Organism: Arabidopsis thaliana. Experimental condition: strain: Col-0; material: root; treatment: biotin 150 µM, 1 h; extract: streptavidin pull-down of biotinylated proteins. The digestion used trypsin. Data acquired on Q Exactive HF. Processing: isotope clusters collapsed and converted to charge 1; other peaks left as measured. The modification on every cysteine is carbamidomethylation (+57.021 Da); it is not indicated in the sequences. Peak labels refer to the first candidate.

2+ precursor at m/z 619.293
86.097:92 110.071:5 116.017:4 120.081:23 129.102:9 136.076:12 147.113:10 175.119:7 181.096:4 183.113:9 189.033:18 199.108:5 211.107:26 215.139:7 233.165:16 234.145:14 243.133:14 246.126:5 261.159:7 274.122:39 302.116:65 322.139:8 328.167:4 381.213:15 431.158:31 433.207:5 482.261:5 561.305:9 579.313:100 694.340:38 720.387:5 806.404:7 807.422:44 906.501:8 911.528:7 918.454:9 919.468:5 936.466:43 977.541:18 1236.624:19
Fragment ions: {"86.097": "imm(L/I)", "120.081": "imm(F)", "129.102": "y1-H2O+", "147.113": "y1+", "181.096": "int PT-H2O", "189.033": "b1+", "199.108": "int PT", "215.139": "int IE-CO", "234.145": "y2+", "243.133": "int IE", "274.122": "a2+", "302.116": "b2+", "381.213": "y3+", "431.158": "b3+", "433.207": "int PTFS", "482.261": "y4+", "561.305": "y5-H2O+", "579.313": "y5+", "694.340": "y6+", "807.422": "y7+", "918.454": "y8-H2O+", "936.466": "y8+"}
ID: (+27.99)-CIELDPTFSK
How sure: 90%
Modifications: formylation on the N-terminus
Elemental formula: C54H84N12O19S
Intensity explained: 78%
Backbone bonds with an ion: 9 of 9
Observed mass: 1236.571 Da
Residues the ladder does not order: none